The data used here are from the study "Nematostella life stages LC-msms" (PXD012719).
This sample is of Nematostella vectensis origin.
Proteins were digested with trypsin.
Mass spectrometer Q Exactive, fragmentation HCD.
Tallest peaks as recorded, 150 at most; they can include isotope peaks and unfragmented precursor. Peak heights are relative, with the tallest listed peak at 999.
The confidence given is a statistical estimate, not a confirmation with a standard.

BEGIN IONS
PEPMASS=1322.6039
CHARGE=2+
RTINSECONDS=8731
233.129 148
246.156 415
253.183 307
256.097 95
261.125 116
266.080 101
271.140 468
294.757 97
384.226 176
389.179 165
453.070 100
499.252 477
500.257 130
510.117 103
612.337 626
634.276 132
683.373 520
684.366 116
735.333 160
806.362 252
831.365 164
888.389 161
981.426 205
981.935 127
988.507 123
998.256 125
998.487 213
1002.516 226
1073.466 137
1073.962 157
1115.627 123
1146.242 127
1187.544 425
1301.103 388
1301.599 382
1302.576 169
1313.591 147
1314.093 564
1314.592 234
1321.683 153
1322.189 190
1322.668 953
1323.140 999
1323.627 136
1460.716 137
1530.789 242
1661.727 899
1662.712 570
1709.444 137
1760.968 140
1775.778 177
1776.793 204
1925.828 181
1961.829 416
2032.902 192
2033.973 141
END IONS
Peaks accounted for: 246.156 y2, 271.140 b3, 384.226 b4, 499.252 b5, 500.257 b5 isotope, 612.337 b6, 634.276 y6, 683.373 b7, 735.333 y7, 806.362 y8, 831.365 y15(2+), 888.389 y16(2+), 981.426 y17(2+), 981.935 y17(2+) isotope, 1187.544 y11, 1302.576 y12, 1313.591 parent-H2O(2+), 1314.093 parent-NH3(2+), 1314.592 parent-NH3(2+) isotope, 1661.727 y15, 1775.778 y16, 1776.793 y16 isotope, 1961.829 y17, 2032.902 y18
ID: (carb)-GAVLDLAWNPFDDHMIATGSEDAR
Est. probability: 0.85
Chemical formula: C114H170N32O39S
Order not fixed by the main ion series: G1-V3, P10-D12, H14-I16, G19-D22, A23-R24